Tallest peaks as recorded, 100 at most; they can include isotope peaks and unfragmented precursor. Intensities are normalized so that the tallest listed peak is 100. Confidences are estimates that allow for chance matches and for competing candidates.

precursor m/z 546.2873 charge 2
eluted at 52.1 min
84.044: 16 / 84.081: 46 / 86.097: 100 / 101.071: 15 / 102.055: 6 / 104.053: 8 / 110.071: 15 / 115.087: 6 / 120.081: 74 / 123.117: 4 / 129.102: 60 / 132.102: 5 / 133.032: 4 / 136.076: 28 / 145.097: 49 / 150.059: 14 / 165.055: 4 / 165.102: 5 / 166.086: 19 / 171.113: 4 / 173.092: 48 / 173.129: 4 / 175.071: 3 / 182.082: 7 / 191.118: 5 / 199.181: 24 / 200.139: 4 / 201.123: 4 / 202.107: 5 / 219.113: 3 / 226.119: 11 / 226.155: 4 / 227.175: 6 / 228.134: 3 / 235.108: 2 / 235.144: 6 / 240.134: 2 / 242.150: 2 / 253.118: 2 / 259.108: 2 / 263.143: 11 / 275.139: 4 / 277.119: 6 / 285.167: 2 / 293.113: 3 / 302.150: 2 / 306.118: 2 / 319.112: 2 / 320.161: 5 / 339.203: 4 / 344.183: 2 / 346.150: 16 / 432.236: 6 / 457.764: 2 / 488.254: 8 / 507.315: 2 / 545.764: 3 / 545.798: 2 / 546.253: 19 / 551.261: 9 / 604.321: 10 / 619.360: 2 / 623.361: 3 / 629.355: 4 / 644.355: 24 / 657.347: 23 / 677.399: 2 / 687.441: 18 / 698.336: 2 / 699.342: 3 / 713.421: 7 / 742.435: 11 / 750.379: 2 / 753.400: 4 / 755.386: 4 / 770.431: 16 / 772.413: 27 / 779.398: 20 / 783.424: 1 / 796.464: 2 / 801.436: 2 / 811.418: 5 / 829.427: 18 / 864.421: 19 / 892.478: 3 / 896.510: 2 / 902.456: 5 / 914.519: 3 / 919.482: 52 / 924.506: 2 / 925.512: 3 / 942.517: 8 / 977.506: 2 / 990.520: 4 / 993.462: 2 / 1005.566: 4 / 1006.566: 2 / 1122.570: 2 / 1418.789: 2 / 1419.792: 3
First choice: TAFQRPQLM (confident)
PTMs: none | Calculated mass: 1090.5593 Da | Share of listed intensity explained: 51% | Backbone bonds with an ion: 7 of 8 | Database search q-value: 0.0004 | Species: Homo sapiens | Observed mass: 1090.560 Da
Ion assignments: y(1) +M = 150.059, y(2) +L = 263.143, y(4) +PQ = 488.254, y(5) +R = 644.355, y(6) +Q = 772.413, y(7) +F = 919.482, y(8) +A = 990.520, b(2) +TA = 173.092, b(3) +F = 320.161, b(5) +QR = 604.321, b(7) +PQ = 829.427, b(8) +L = 942.517, y(6)-NH3 = 755.386, y(7)-NH3 = 902.456, b(3)-H2O = 302.150, b(7)-H2O = 811.418, b(8)-H2O = 924.506, a(2) = 145.097, a(7) = 801.436, a(8) = 914.519, AF-CO internal = 191.118, AF internal = 219.113, PQ internal = 226.119, QL internal = 242.150, QR internal = 285.167, PQL internal = 339.203, FQR internal = 432.236, imm(Q-NH3) = 84.044, imm(L/I) = 86.097, imm(Q) = 101.071, imm(M) = 104.053, imm(F) = 120.081

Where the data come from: Species listed for the study: Homo sapiens and Human immunodeficiency virus 1. Recorded for this sample: strain: CD4.221-C*12:02; material: B lymphoblastoid cells; treatment: HIV-1 NL4-3 PolV472A infection; genotype: virus Pol V472A mutant; time: 3 days post infection; extract: HLA class I peptides (W6/32 immunoprecipitation); fraction: even fraction pool. Peptides analyzed as is, no protease digest. These spectra were measured on Q Exactive HF.